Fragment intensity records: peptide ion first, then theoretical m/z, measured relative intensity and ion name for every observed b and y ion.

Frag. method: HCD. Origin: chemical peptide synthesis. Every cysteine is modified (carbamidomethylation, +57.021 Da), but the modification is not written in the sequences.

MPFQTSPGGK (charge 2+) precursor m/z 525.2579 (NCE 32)
147.113 : 49 y1
204.134 : 47 y2
229.101 : 77 b2
261.156 : 32 y3
337.677 : 12 y7 2+
358.208 : 336 y4
376.169 : 132 b3
411.211 : 54 y8 2+
445.241 : 127 y5
459.738 : 1000 y9 2+
504.228 : 41 b4
546.288 : 301 y6
605.275 : 15 b5
674.347 : 295 y7
821.415 : 490 y8
846.381 : 15 b8
918.468 : 346 y9

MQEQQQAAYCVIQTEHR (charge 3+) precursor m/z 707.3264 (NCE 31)
175.119 : 263 y1
260.106 : 788 b2
312.178 : 394 y2
389.149 : 258 b3
392.209 : 60 y6 2+
441.220 : 181 y3
517.208 : 125 b4
521.759 : 144 y8 2+
542.268 : 614 y4
603.290 : 189 y9 2+
638.809 : 138 y10 2+
645.266 : 97 b5
670.327 : 978 y5
674.327 : 255 y11 2+
773.325 : 83 b6
783.411 : 1000 y6
802.386 : 76 y13 2+
844.362 : 83 b7
866.415 : 89 y14 2+
882.479 : 477 y7
915.399 : 185 b8
930.937 : 133 y15 2+
1042.510 : 549 y8
1078.462 : 76 b9
1205.573 : 413 y9
1276.610 : 253 y10
1347.647 : 192 y11
1475.706 : 101 y12

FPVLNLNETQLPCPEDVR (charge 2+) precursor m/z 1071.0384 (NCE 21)
175.119 : 69 y1
245.128 : 31 b2
274.187 : 215 y2
344.197 : 67 b3
389.214 : 46 y3
457.281 : 66 b4
571.324 : 65 b5
615.310 : 195 y5
684.408 : 98 b6
775.340 : 32 y6
798.451 : 37 b7
872.393 : 1000 y7
899.444 : 93 y15 2+
927.493 : 67 b8
985.477 : 218 y8
997.504 : 38 y17 2+
1028.541 : 56 b9
1113.536 : 98 y9
1156.600 : 107 b10
1214.583 : 132 y10
1269.684 : 320 b11
1343.626 : 65 y11
1457.669 : 133 y12
1526.767 : 70 b13
1570.753 : 41 y13
1684.796 : 87 y14
1797.880 : 48 y15
1867.890 : 62 b16

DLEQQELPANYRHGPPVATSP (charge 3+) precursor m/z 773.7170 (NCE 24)
116.071 : 955 y1
203.103 : 521 y2
229.118 : 571 b2
358.161 : 396 b3
375.187 : 87 y4
486.219 : 143 b4
614.278 : 191 b5
648.328 : 66 y12 2+
668.361 : 100 y7
729.355 : 118 b12 2+
732.373 : 680 y14 2+
743.321 : 116 b6
788.915 : 446 y15 2+
853.436 : 882 y16 2+
856.405 : 137 b7
917.466 : 1000 y17 2+
972.982 : 562 b17 2+
981.495 : 524 y18 2+
1008.500 : 297 b18 2+
1046.016 : 540 y19 2+
1059.024 : 511 b19 2+
1102.540 : 939 b20 2+
1102.558 : 939 y20 2+

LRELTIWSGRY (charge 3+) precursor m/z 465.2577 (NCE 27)
182.081 : 81 y1
241.622 : 44 y4 2+
256.663 : 3 b4 2+
270.192 : 17 b2
307.187 : 68 b5 2+
334.661 : 218 y5 2+
338.182 : 7 y2
363.729 : 14 b6 2+
391.203 : 24 y6 2+
395.204 : 253 y3
399.235 : 20 b3
456.769 : 44 b7 2+
482.236 : 1000 y4
500.285 : 19 b8 2+
512.319 : 90 b4
606.846 : 23 b10 2+
613.367 : 671 b5
640.841 : 8 y10 2+
668.315 : 922 y5
726.451 : 591 b6
781.399 : 55 y6
912.530 : 19 b7

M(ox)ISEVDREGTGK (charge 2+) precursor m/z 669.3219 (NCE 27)
147.113 : 101 y1
204.134 : 247 y2
261.127 : 570 b2
305.182 : 89 y3
348.159 : 208 b3
362.203 : 232 y4
431.225 : 15 y8 2+
477.201 : 114 b4
491.246 : 60 y5
495.746 : 34 y9 2+
517.235 : 9 b9 2+
539.262 : 438 y10 2+
567.758 : 17 b10 2+
576.270 : 69 b5
595.804 : 86 y11 2+
647.347 : 439 y6
691.297 : 160 b6
762.374 : 277 y7
847.398 : 34 b7
861.442 : 231 y8
976.440 : 108 b8
990.485 : 222 y9
1033.462 : 48 b9
1077.517 : 1000 y10
1134.510 : 108 b10
1190.601 : 50 y11
1191.531 : 96 b11

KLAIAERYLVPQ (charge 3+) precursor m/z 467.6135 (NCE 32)
147.076 : 445 y1
242.186 : 53 b2
244.129 : 1000 y2
313.223 : 34 b3
343.198 : 10 y3
391.748 : 75 b7 2+
426.307 : 29 b4
473.279 : 188 b8 2+
497.345 : 9 b5
529.821 : 416 b9 2+
579.356 : 218 b10 2+
626.387 : 9 b6
775.446 : 11 y6
782.488 : 18 b7
945.552 : 72 b8
1058.636 : 134 b9
1157.704 : 8 b10

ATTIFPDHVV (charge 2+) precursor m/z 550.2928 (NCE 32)
118.086 : 41 y1
173.092 : 254 b2
217.155 : 39 y2
274.140 : 113 b3
283.650 : 29 y5 2+
354.214 : 280 y3
357.184 : 123 y6 2+
387.224 : 57 b4
464.250 : 7 y8 2+
469.241 : 98 y4
566.293 : 808 y5
713.362 : 1000 y6
826.446 : 130 y7
927.493 : 141 y8
1028.541 : 10 y9

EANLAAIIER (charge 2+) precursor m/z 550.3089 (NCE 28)
175.119 : 79 y1
201.087 : 123 b2
301.187 : 2 y5 2+
304.162 : 105 y2
315.130 : 376 b3
336.706 : 3 y6 2+
393.248 : 13 y7 2+
417.246 : 329 y3
428.214 : 100 b4
450.269 : 15 y8 2+
485.788 : 3 y9 2+
499.251 : 54 b5
530.330 : 367 y4
570.288 : 28 b6
601.367 : 885 y5
672.404 : 1000 y6
683.372 : 11 b7
785.488 : 156 y7
796.456 : 6 b8
899.531 : 153 y8
970.568 : 9 y9

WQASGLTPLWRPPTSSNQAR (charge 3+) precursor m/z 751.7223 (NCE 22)
315.145 : 462 b2
386.182 : 151 b3
473.214 : 56 b4
557.292 : 25 y10 2+
643.320 : 67 b6
650.331 : 47 y11 2+
662.322 : 52 y6
744.367 : 74 b7
755.400 : 446 y13 2+
805.924 : 227 y14 2+
862.466 : 36 y15 2+
890.976 : 156 y16 2+
934.492 : 290 y17 2+
970.011 : 1000 y18 2+
1034.040 : 59 y19 2+

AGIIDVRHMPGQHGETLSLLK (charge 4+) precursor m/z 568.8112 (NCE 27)
129.066 : 64 b2
147.113 : 100 y1
187.144 : 16 y3 2+
242.150 : 120 b3
260.197 : 37 y2
355.234 : 21 b4
427.238 : 23 y12 3+
431.748 : 77 b8 2+
471.579 : 15 b13 3+
497.269 : 93 b9 2+
499.287 : 42 y9 2+
563.317 : 80 y10 2+
567.283 : 17 b16 3+
568.638 : 274 y15 3+
574.306 : 21 b11 2+
601.661 : 368 y16 3+
633.988 : 19 b18 3+
638.335 : 36 b12 2+
640.004 : 457 y17 3+
640.354 : 778 y12 2+
677.698 : 1000 y18 3+
705.874 : 42 y13 2+
709.377 : 28 b20 3+
715.393 : 274 y19 3+
734.400 : 551 y20 3+
860.509 : 50 y8
862.489 : 49 b8
950.478 : 27 b18 2+